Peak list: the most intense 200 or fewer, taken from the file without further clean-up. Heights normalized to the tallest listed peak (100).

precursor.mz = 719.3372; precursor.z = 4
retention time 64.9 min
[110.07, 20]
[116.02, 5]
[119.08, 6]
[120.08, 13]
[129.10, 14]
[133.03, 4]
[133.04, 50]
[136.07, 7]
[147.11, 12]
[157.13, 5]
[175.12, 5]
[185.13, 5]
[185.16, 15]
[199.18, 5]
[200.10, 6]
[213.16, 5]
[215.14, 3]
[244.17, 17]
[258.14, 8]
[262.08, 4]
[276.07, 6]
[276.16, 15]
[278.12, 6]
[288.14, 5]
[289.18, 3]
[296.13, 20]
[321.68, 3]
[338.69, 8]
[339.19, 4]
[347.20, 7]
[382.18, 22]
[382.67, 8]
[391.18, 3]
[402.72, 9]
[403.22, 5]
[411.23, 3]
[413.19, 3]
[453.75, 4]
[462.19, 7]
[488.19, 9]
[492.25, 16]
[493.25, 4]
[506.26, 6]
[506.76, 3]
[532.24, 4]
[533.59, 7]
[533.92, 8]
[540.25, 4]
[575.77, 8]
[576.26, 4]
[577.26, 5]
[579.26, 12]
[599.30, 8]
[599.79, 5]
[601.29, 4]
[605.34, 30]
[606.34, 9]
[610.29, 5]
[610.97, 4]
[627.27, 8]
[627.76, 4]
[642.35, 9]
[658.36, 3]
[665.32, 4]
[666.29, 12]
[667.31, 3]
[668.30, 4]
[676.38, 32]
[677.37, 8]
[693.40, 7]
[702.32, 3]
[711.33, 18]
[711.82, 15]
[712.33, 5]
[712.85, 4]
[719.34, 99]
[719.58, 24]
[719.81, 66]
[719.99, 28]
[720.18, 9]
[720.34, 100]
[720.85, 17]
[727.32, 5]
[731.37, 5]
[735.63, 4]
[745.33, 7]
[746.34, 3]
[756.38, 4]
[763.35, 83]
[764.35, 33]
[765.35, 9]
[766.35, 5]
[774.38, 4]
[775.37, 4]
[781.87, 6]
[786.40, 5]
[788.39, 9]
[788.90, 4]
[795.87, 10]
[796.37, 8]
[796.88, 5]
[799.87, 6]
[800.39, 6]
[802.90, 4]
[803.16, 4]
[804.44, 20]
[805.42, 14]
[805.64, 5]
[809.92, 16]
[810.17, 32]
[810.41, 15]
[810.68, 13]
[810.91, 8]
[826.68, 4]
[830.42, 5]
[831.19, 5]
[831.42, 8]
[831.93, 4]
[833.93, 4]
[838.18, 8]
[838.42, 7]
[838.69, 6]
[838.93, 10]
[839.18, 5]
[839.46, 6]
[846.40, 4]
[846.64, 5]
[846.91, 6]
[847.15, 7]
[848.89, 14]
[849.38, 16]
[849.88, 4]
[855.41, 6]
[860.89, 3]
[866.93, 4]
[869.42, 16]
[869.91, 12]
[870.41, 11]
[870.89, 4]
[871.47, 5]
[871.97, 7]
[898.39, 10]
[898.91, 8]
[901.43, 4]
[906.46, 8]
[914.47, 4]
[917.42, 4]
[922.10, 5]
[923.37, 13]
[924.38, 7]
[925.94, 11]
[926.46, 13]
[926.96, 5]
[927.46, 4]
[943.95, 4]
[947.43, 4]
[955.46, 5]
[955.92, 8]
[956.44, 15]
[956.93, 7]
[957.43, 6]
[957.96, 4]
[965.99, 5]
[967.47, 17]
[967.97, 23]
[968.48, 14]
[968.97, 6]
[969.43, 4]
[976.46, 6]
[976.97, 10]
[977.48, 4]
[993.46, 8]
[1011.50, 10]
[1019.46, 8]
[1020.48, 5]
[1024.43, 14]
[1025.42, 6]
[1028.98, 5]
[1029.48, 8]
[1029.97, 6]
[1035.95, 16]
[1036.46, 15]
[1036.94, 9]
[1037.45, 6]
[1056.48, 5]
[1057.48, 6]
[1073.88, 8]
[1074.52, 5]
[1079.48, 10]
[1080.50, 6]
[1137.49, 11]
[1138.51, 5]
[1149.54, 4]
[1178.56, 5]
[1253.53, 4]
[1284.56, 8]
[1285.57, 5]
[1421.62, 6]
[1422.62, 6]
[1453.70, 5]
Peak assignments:
H immonium 110.07
F immonium 120.08
y1-H2O 129.10
C(cam) immonium 133.04
y1 147.11
internal LA-CO 157.13
internal LA 185.13
internal VL-CO 185.16
internal AQ 200.10
internal VL 213.16
internal LT 215.14
y2-H2O 258.14
internal TC(+57.02) 262.08
internal C(+57.02)D 276.07
y2 276.16
b3-H2O 278.12
b3 296.13
b7(2+) 338.69
b7(2+) M+1 339.19
y7(2+) 382.18
y7(2+) M+1 382.67
y3 391.18
b8(2+) 402.72
b8(2+) M+1 403.22
internal FQH 413.19
y8(2+) 462.19
internal PSSTD 488.19
b5 492.25
b10(2+) 540.25
y5 579.26
b6 605.34
b7-H2O 658.36
y6 666.29
b7 676.38
y12-H2O(2+) 702.32
y12(2+) 711.33
y7-H2O 745.33
y7-H2O M+1 746.34
y7 763.35
y7 M+1 764.35
y7 M+2 765.35
y7 M+3 766.35
b14(2+) 795.87
b14(2+) M+1 796.37
b14(2+) M+2 796.88
b8 804.44
y14(2+) 848.89
y14(2+) M+1 849.38
y14(2+) M+2 849.88
b15-NH3(2+) 860.89
b15(2+) 869.42
b16-NH3(2+) 917.42
y8 923.37
y8 M+1 924.38
b16(2+) 925.94
b9-NH3 947.43
y16(2+) 955.92
b17-H2O(2+) 967.47
b17-NH3(2+) 967.97
b17-NH3(2+) M+1 968.48
b17(2+) 976.46
b17(2+) M+1 976.97
y9 1024.43
y17(2+) 1035.95
y17(2+) M+1 1036.46
b18(2+) 1056.48
b10 1079.48
y10 1137.49
b11 1178.56
y11 1284.56
y11 M+1 1285.57
y12 1421.62
y12 M+1 1422.62
b13 1453.70
Peptide call: ASHPVLAQC(+57.02)DVFQHFLTC(+57.02)PSSTDEK (firm)
Chemical formula: C124H188N34O41S2
Share of listed intensity explained: 44%
Cleavages seen: 19 of 24
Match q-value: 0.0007
Source protein: Sorting nexin-18 (Snx18, Q91ZR2)
Peptide ends: one end was not made by the enzyme
Residues the ladder does not order: A1-H3, P4-V5, F12-Q13, S21-T22

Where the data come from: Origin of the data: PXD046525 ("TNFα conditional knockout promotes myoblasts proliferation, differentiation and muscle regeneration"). In terms of species, the sample is from Mus musculus. The study asks how loss of TNFα in muscle affects myoblast differentiation and which proteins in the TNFα pathway change. Primary myoblasts from floxed control and TNFα conditional knockout mice were differentiated for 2 days, and their nuclear and cytoplasmic proteins were profiled separately. Sample details: material: primary myoblasts; genotype: floxed control (Tnf flox); time: 2 days differentiation; extract: nuclear protein fraction. Proteins were digested with trypsin. For these measurements the instrument was Orbitrap Exploris 480 and fragmentation was done by HCD.